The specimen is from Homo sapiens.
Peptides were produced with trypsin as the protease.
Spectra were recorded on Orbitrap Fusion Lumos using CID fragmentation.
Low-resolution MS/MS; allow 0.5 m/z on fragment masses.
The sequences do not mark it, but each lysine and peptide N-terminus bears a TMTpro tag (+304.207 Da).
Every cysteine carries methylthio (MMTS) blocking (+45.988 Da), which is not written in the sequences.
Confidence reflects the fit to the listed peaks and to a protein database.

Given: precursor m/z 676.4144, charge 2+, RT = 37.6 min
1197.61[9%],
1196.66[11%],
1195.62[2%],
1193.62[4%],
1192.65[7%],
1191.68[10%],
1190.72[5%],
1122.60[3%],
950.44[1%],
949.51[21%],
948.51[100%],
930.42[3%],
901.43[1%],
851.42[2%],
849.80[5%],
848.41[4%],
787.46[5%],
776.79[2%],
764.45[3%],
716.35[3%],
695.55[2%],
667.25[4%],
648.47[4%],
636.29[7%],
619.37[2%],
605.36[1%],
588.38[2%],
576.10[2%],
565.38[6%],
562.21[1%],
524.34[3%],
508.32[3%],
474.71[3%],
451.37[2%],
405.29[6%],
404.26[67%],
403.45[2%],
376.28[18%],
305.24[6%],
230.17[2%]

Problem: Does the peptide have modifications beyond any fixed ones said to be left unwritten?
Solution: Negative.

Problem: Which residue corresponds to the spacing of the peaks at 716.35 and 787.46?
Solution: The residue mass of alanine (A) is 71.04, which matches the gap of 71.11.

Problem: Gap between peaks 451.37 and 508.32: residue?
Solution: A difference of 56.95 is observed; it matches glycine (G), residue mass 57.02.

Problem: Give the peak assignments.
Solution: 451.37 (y1 +K), 508.32 (y2 +G), 565.38 (y3 +G), 636.29 (y4 +A), 764.45 (y6 +GA), 948.51 (y8 +PS), 474.71 (y8^2), 404.26 (b1 +V), 588.38 (b3 +PS), 716.35 (b5 +GA), 787.46 (b6 +A), 901.43 (b8 +GG), 619.37 (y4-NH3), 930.42 (y8-H2O), 376.28 (a1), 405.29 (b1+i), 949.51 (y8+i)

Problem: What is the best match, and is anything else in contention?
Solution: VPSGAAGGK (99%)

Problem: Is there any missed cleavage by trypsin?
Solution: No, none.